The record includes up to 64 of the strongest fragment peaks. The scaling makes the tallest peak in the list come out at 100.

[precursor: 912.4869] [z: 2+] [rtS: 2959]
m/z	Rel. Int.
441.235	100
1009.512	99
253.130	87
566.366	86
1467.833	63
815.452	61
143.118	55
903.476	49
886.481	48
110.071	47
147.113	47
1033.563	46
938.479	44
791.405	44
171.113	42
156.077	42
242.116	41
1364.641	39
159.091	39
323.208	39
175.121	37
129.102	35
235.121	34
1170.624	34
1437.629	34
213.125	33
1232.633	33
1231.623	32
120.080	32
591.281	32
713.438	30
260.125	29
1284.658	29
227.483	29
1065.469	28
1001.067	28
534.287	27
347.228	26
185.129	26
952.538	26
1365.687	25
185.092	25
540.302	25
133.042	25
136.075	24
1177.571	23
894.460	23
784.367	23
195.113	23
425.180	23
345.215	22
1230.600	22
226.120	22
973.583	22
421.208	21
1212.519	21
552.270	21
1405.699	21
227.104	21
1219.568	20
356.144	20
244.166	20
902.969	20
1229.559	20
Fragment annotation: 441.235 b4; 1009.512 b9; 815.452 y7; 903.476 p-H2O^2; 886.481 y8; 110.071 imm H; 147.113 y1; 1033.563 y9; 938.479 b8; 791.405 b7; 1364.641 b12; 129.102 y1-H2O; 1170.624 y10; 213.125 b2; 120.080 imm F; 1284.658 y11; 347.228 y3; 185.129 a2; 540.302 b5; 195.113 b2-H2O; 356.144 internal PEE
First choice: [Delta:H(2)C(2)]-VSLDVNHFAPEELTVK
Match confidence: high
Mods: an acetaldehyde adduct on the N-terminus
Calculated mass: 1822.9465 Da
Precursor mass error: +7.0 ppm
Backbone bonds with an ion: 10 of 15
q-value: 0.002
Source protein: Heat shock protein beta-1 (HSPB1, Q3T149)
Protein positions: 93-108
Protein's organism: Bos taurus
Order not fixed by the main ion series: V1-S2, L3-D4, P10-E12, T14-V15

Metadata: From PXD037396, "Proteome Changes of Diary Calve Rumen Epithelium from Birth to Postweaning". The origin of the sample is Bos taurus. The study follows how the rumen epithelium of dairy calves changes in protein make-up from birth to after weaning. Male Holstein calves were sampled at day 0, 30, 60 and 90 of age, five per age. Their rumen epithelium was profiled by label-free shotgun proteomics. Sample conditions: strain: Holstein; material: rumen epithelium. Digestion: trypsin. Instrument = Q Exactive HF; fragmentation = HCD.